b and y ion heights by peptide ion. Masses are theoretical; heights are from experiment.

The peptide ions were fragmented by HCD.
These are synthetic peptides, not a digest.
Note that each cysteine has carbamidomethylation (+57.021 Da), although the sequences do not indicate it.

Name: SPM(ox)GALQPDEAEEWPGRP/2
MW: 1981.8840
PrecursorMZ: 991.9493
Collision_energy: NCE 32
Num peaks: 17
185.092 6 b2
389.149 7 b4
426.246 39 y4
460.186 19 b5
573.270 17 b6
612.325 20 y5
641.789 5 y11²⁺
701.329 15 b7
741.368 6 y6
870.410 7 y7
941.448 9 y8
1070.490 13 y9
1185.517 10 y10
1282.570 100 y11
1410.628 18 y12
1523.713 14 y13
1651.771 8 y15

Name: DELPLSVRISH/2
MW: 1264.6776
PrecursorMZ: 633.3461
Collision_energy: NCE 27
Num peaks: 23
156.077 14 y1
243.109 4 y2
245.077 50 b2
349.701 1 y6²⁺
356.193 1 y3
358.161 11 b3
406.243 1 y7²⁺
454.769 100 y8²⁺
455.214 2 b4
511.311 21 y9²⁺
512.294 4 y4
512.295 4 b9²⁺
568.298 1 b5
575.833 3 y10²⁺
611.362 3 y5
655.330 1 b6
698.394 11 y6
811.478 6 y7
908.531 55 y8
910.499 1 b8
1021.615 2 y9
1023.583 2 b9
1110.615 4 b10

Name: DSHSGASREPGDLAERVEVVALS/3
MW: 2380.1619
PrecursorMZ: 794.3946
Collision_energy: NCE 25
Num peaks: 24
106.050 7 y1
110.071 2 immonium H
219.134 44 y2
278.112 1 b6²⁺
290.171 4 y3
340.125 4 b3
389.239 1 y4
427.157 3 b4
464.199 2 b9²⁺
484.179 1 b5
488.308 1 y5
555.216 1 b6
598.750 5 b12²⁺
617.350 1 y6
655.292 2 b13²⁺
690.811 1 b14²⁺
870.468 1 y16²⁺
947.438 3 b18²⁺
978.013 5 y19²⁺
996.972 10 b19²⁺
1021.529 8 y20²⁺
1046.506 22 b20²⁺
1082.025 100 b21²⁺
1138.567 6 b22²⁺

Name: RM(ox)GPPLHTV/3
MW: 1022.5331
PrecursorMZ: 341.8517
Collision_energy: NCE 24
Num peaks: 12
110.071 6 immonium H
118.086 3 y1
152.576 5 b2²⁺
181.086 5 b3²⁺
304.144 7 b2
332.195 2 y6²⁺
356.193 14 y3
361.165 100 b3
458.218 2 b4
469.277 7 y4
566.330 45 y5
663.382 2 y6

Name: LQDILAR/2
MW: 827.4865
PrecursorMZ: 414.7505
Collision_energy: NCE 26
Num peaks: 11
175.119 5 y1
236.666 1 y4²⁺
242.150 26 b2
246.156 7 y2
357.177 8 b3
358.208 7 y6²⁺
359.240 13 y3
470.261 1 b4
472.324 15 y4
587.351 100 y5
715.410 20 y6

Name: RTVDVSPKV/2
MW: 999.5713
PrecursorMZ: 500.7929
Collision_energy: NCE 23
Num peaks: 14
118.086 1 y1
246.181 4 y2
329.680 2 b6²⁺
343.234 38 y3
357.224 1 b3
378.206 3 b7²⁺
430.266 6 y4
442.253 15 b8²⁺
472.251 52 b4
529.334 37 y5
571.320 14 b5
658.352 100 b6
844.477 1 y8
883.500 3 b8

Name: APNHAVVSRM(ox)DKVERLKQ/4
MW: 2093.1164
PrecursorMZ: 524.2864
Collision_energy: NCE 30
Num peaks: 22
147.076 89 y1
169.097 17 b2
386.737 9 y6²⁺
420.199 9 b4
450.785 23 y7²⁺
469.258 9 y11³⁺
502.280 95 y12³⁺
535.303 14 y13³⁺
558.982 44 y14³⁺
597.788 19 b11²⁺
604.668 96 y15³⁺
607.325 9 b16³⁺
642.683 100 y16³⁺
650.023 72 b17³⁺
661.835 12 b12²⁺
673.399 18 y5
675.034 37 y17³⁺
703.383 20 y11²⁺
752.917 12 y12²⁺
772.468 13 y6
802.451 14 y13²⁺
837.970 16 y14²⁺

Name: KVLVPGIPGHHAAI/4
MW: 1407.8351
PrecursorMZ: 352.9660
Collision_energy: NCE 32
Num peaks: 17
132.102 27 y1
203.139 9 y2
228.171 10 b2
274.176 1 y3
323.847 2 y10³⁺
341.255 100 b3
351.688 32 y7²⁺
408.230 1 y8²⁺
411.235 22 y4
440.323 21 b4
485.267 5 y10²⁺
548.294 5 y5
594.397 7 b6
605.315 6 y6
702.368 48 y7
815.452 1 y8
872.474 3 y9

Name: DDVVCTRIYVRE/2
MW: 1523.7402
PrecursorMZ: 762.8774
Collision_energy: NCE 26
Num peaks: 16
231.061 2 b2
304.162 1 y2
330.130 9 b3
403.230 1 y3
429.198 2 b4
468.767 1 y7²⁺
566.293 2 y4
598.316 2 y9²⁺
647.850 100 y10²⁺
679.377 2 y5
689.351 14 b11²⁺
705.364 44 y11²⁺
846.377 1 b7
959.461 1 b8
1122.525 2 b9
1221.593 2 b10